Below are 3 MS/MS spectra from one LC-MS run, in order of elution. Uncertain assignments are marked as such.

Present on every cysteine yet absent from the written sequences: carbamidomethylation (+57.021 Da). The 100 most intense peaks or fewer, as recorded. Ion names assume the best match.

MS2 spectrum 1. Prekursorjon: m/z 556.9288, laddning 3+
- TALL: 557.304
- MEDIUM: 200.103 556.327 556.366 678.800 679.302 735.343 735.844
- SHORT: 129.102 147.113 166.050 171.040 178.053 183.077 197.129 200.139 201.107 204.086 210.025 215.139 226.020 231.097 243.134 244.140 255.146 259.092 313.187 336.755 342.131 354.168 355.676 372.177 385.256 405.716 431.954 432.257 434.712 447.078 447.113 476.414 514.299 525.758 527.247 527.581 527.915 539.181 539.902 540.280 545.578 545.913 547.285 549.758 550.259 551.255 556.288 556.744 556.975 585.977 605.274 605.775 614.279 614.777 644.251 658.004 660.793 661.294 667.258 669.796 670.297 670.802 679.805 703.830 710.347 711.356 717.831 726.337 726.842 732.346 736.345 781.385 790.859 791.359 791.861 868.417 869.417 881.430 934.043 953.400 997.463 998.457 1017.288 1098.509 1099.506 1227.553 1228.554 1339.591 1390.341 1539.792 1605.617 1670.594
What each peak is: no ion series assigned
Top hit: no confident match
Measured neutral mass: 1667.765 Da

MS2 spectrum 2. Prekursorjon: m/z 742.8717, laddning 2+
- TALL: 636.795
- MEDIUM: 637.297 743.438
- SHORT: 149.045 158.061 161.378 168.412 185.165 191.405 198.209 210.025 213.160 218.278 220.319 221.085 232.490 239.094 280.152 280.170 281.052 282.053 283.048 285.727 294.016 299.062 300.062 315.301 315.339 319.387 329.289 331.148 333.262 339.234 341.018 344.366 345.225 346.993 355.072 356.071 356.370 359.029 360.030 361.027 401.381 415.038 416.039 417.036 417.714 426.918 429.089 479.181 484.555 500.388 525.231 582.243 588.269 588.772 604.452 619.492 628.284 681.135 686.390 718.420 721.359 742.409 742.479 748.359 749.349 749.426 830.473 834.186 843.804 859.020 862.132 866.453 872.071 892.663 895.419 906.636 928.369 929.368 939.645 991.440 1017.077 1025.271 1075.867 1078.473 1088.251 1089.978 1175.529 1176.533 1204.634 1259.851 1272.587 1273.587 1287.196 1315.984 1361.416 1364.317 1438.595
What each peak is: 345.23 y3 +LGR, 748.36 y7, 991.44 y10 +GAD, 1078.47 y11 +S, 1175.53 y12 +P, 588.27 y12^2+, 1272.59 y13 +P, 636.80 y13^2+, 213.16 b2 +LV, 628.28 y13-NH3^2+, 185.17 a2, 525.23 int(PPSGAD), 588.77 y12^2+ 13C, 637.30 y13^2+ 13C, 1176.53 y12 13C, 1273.59 y13 13C
Top hit: LVPPSGADNSSDLGR
Confidence in the match: about even
Measured neutral mass: 1483.729 Da

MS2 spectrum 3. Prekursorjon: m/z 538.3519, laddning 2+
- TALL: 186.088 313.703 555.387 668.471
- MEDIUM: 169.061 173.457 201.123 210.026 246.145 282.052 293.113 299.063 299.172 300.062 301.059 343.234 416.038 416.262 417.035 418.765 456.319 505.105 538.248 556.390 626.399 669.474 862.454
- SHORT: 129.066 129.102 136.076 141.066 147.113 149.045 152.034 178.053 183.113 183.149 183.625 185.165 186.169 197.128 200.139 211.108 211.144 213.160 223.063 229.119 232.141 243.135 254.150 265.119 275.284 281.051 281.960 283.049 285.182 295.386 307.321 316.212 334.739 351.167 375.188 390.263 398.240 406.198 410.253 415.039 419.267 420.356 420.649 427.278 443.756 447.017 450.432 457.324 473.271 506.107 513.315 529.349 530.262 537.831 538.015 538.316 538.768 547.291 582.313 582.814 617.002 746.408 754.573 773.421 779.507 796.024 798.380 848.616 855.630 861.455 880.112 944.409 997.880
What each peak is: no ion series assigned
Top hit: none found
Measured neutral mass: 1074.689 Da

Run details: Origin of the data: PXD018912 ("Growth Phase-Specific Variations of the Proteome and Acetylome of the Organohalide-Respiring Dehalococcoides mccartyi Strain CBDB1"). Sample from Dehalococcoides mccartyi CBDB1. Conditions of this sample: strain: CBDB1; material: cells; medium: carbonate-buffered synthetic medium with acetate, hydrogen and 1,2,3-trichlorobenzene. The protease used was trypsin.